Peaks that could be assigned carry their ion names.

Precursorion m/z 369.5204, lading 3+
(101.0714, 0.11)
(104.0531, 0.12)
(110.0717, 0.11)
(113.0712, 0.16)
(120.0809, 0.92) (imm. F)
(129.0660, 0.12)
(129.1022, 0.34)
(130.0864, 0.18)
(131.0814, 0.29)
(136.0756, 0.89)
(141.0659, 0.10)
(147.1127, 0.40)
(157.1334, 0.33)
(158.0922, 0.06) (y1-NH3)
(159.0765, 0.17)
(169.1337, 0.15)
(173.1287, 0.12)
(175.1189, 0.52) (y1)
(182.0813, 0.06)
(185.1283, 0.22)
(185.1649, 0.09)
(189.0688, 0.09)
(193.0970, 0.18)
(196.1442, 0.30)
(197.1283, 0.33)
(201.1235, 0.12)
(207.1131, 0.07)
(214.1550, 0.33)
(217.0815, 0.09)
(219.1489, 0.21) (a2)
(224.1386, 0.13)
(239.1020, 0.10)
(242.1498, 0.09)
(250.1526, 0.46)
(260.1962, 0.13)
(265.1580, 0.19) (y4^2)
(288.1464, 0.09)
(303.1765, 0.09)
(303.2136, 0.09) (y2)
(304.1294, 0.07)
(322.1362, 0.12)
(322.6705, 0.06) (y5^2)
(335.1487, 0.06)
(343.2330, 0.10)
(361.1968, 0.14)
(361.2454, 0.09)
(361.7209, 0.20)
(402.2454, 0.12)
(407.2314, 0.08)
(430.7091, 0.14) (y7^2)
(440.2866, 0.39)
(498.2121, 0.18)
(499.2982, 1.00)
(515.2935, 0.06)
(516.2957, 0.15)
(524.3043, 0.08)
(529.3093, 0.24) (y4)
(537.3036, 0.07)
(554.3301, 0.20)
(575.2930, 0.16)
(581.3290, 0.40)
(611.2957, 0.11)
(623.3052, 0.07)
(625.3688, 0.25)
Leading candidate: FVTDDPEKR
Certainty: 0.99
Mods: none | Monoisotopic mass: 1105.5404 Da | Error: -0.9 ppm | Neutral mass: 1105.539 Da | Order not shown by the fragments: F1-V2, T3-D4, P6-E7

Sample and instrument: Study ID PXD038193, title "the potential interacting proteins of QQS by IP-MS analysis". Species of origin: Arabidopsis thaliana. Recorded for this sample: material: anthers; time: flower stage 12-15; genotype: QQS overexpression (35S:QQS-Flag); extract: anti-FLAG immunoprecipitation. The digesting enzyme was trypsin. MS2 spectra: HCD, acquired on LTQ.